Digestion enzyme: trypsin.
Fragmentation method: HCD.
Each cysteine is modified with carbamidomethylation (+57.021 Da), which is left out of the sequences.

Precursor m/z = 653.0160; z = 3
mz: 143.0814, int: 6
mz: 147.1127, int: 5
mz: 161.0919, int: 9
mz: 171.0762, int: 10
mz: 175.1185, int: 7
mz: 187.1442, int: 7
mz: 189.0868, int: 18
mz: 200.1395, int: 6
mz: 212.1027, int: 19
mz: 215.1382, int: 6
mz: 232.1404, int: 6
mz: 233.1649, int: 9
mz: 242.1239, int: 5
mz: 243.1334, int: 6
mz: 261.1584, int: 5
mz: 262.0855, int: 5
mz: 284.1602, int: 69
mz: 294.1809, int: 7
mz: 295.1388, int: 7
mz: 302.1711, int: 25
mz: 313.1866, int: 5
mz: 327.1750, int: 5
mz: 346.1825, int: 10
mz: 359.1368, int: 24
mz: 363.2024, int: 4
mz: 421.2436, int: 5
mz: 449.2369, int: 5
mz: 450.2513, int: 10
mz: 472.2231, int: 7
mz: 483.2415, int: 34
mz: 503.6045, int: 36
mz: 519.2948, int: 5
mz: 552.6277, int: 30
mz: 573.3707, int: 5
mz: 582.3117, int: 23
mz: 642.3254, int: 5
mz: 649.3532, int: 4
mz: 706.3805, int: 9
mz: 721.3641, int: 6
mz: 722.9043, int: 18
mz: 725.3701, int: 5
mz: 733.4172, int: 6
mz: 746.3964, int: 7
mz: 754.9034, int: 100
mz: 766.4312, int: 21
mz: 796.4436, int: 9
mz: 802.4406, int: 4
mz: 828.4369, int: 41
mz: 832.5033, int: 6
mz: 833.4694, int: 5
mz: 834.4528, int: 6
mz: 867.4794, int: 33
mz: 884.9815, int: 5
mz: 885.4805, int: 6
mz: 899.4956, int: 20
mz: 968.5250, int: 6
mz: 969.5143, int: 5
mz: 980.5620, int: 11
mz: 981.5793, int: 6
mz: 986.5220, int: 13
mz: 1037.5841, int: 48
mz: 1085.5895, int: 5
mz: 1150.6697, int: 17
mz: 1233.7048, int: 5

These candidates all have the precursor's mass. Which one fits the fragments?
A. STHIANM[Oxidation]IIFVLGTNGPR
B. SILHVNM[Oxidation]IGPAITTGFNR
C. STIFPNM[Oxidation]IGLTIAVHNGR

Best fit: C
b and y ions with a match: 3 for A, 1 for B and 21 for C.

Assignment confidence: high
Ion assignments: 161.0919 (a2), 171.0762 (b2-H2O), 175.1185 (y1), 187.1442 (internal TI-CO), 189.0868 (b2), 212.1027 (internal PN), 215.1382 (internal TI), 232.1404 (y2), 233.1649 (internal IF-CO), 242.1239 (y4^2+), 261.1584 (internal IF), 262.0855 (internal NM[Oxidation]), 284.1602 (b3-H2O), 302.1711 (b3), 327.1750 (y6^2+), 346.1825 (y3), 359.1368 (internal PNM[Oxidation]), 421.2436 (a4), 449.2369 (b4), 472.2231 (internal PNM[Oxidation]I), 483.2415 (y4), 519.2948 (y10^2+), 552.6277 (y15^3+), 582.3117 (y5), 642.3254 (b6-H2O), 649.3532 (y12^2+), 706.3805 (y13^2+), 722.9043 (y14-CH4SO^2+), 746.3964 (y14-NH3^2+), 754.9034 (y14^2+), 766.4312 (y7), 796.4436 (y15-CH4SO^2+), 828.4369 (y15^2+), 867.4794 (y8), 884.9815 (y16^2+), 885.4805 (y16^2+ M+1), 980.5620 (y9), 1037.5841 (y10), 1150.6697 (y11), 1233.7048 (y12-CH4SO)